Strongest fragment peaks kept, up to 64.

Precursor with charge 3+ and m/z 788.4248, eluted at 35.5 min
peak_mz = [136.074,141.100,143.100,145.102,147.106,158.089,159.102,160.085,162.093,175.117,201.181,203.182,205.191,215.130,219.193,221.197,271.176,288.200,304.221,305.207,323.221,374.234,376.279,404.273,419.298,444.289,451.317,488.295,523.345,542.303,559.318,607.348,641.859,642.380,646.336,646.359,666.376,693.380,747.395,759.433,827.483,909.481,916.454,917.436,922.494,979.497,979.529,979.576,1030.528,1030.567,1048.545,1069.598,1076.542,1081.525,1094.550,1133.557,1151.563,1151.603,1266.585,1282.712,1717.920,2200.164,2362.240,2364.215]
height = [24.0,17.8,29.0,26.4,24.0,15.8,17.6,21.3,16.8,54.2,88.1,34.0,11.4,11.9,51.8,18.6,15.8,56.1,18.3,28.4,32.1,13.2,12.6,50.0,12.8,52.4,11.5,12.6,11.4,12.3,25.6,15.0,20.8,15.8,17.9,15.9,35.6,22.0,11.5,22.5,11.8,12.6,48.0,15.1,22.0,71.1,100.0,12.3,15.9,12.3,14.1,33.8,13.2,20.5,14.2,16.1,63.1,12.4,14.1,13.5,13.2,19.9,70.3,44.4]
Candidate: [+304.2054]-VFDK[+304.2054]DGNGYISAAELR
P(correct): 99%
Monoisotopic mass: 2362.2742 Da
Error: -9.2 ppm
Intensity explained: 29%
Backbone bonds with an ion: 9 of 15
Order taken from the database: V1-D3, K4-D5, G6-N7, A12-E14
Ions assigned: y9 (979.53); y2 (288.20); y1 (175.12); b3 (666.38); y5 (559.32); imm(Y) (136.07); y7 (759.43); y8 (922.49); y11-NH3 (1133.56); y6 (646.36); y1-NH3 (158.09); y2-NH3 (271.18); b5^2 (607.35); b10 (1717.92); y10-NH3 (1076.54); a1 (376.28); y5-NH3 (542.30); a2 (523.35)

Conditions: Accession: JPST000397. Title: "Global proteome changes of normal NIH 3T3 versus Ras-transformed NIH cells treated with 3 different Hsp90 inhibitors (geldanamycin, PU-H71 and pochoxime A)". Biological source: Mus musculus. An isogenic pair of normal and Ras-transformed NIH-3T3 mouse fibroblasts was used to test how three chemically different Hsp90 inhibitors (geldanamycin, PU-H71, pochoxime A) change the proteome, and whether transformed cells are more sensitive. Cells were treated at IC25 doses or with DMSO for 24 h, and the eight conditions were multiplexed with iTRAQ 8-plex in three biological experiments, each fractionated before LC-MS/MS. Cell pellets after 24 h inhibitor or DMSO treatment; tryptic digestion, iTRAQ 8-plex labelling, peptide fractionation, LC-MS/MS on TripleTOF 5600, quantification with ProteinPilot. Sample details: material: cultured fibroblast cells; time: 24 h treatment; medium: DMEM with 10% fetal bovine serum; mixed in run: normal NIH-3T3 and Ras-transformed NIH-3T3 cells treated with vehicle (DMSO), geldanamycin, PU-H71 or pochoxime A. The peptides result from digestion with trypsin. These spectra were measured on TripleTOF 5600.